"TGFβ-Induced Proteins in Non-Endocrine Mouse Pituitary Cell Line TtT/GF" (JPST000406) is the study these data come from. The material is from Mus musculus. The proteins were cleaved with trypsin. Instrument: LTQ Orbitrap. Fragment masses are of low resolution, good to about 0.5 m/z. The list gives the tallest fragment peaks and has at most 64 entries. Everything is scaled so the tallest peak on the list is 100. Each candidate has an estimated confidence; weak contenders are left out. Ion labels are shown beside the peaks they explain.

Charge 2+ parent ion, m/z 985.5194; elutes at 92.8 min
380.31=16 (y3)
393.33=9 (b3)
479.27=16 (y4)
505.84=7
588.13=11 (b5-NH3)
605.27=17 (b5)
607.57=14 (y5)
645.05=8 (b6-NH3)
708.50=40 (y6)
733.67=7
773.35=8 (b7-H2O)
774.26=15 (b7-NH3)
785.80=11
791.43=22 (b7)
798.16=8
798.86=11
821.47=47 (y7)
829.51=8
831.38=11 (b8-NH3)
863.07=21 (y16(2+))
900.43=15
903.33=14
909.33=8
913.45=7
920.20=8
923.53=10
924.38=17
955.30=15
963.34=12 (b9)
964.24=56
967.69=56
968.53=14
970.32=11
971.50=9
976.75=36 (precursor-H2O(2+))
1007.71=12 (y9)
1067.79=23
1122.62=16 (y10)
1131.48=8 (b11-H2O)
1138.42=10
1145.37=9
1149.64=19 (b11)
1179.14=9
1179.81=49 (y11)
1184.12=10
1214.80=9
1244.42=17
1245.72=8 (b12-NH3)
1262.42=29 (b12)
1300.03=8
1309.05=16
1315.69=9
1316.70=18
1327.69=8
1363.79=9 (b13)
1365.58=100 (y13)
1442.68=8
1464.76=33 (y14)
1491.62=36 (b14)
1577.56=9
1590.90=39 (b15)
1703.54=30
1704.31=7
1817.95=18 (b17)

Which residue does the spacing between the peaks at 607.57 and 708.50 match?
Gap 100.93: threonine (T), residue mass 101.05.

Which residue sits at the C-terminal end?
K, lysine.

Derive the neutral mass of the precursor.
Multiplying (m/z − 1.00728) by 2 gives a neutral mass of 1969.024 Da.

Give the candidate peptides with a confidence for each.
NMFLVGEGDSVITQVLNK(+6)
ID confidence: 99%
Other possibilities: none found